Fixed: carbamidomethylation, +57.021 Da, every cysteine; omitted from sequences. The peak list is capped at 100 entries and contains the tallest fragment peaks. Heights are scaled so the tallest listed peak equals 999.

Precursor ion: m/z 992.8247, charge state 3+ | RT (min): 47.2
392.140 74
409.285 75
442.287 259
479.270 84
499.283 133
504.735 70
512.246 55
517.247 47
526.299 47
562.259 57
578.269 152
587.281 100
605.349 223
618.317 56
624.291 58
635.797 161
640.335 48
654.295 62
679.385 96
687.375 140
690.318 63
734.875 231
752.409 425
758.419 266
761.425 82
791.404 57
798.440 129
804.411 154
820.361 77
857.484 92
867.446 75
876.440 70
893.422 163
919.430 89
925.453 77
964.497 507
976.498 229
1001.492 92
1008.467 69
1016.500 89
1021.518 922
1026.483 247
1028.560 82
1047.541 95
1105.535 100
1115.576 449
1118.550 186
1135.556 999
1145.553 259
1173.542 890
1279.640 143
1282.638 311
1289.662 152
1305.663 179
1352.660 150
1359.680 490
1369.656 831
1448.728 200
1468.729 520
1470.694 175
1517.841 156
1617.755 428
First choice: VFDEAGALDKLEAFTSFNGPDFYGLPR
Assignment confidence: 0.90
Theoretical neutral mass: 2975.4341 Da
Share of listed intensity explained: 48%
Backbone bonds with an ion: 13 of 26
Protein match: Dihydroorotase, mitochondrial (PYR4, O04904)
Taxon: Arabidopsis thaliana
Measured neutral mass: 2975.452 Da
Order not shown by the fragments: V1-A5, G6-A7, L8-A13, G24-R27
Interpreted peaks:
- y10, 1135.56
- y9, 1021.52
- y12, 1369.66
- y8, 964.50
- b13, 1359.68
- y14, 1617.76
- y6, 752.41
- y11, 1282.64
- y4, 442.29
- y5, 605.35
- y10-NH3, 1118.55
- y13, 1470.69
- b15²⁺, 804.41
- y12-NH3, 1352.66
- y7, 867.45
- b7, 690.32
- b5, 562.26

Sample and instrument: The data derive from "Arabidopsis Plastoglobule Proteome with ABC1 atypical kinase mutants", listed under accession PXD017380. The sample derives from Arabidopsis thaliana. Sample conditions: strain: Col-0; time: 2.5 weeks growth; medium: soil, 16 hour photoperiod. Digestion enzyme: trypsin. Instrument: Q Exactive.